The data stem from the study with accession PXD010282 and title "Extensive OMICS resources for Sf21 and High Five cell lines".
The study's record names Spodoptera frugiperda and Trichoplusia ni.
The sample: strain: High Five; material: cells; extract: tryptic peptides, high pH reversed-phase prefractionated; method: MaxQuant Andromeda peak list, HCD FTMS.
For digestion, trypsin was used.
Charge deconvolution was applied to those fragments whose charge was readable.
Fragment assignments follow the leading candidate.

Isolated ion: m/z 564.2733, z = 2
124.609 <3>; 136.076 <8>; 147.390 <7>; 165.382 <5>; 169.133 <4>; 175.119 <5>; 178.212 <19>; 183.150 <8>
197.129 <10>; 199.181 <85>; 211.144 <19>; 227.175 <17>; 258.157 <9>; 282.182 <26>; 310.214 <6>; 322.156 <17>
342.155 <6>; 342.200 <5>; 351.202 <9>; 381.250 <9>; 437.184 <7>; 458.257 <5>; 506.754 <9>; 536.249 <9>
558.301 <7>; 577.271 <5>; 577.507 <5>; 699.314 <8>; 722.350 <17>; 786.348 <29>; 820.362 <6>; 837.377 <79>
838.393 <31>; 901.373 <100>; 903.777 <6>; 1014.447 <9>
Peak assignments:
| m/z | ion |
|---|---|
| 175.119 | y1 |
| 322.156 | y2 |
| 437.184 | y3 |
| 536.249 | y4 |
| 699.314 | y5 |
| 786.348 | y6 |
| 901.373 | y7 |
| 1014.447 | y8 |
| 227.175 | b2 |
| 342.200 | b3 |
| 258.157 | y2-CH4SO |
| 722.350 | y6-CH4SO |
| 837.377 | y7-CH4SO |
| 199.181 | a2 |
| 136.076 | immonium Y |
Best hit: LIDSYVDM[Oxidation]R, 0.99
Mods: oxidation on M8; Chemical formula: C48H78N12O17S; Monoisotopic mass: 1126.5329 Da; Precursor mass error: -0.7 ppm; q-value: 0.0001; Source protein: DNA replication licensing factor MCM4 (LOC113503128, A0A7E5WIZ7); Residues: 707-715; Species: Trichoplusia ni; Precursor neutral mass: 1126.532 Da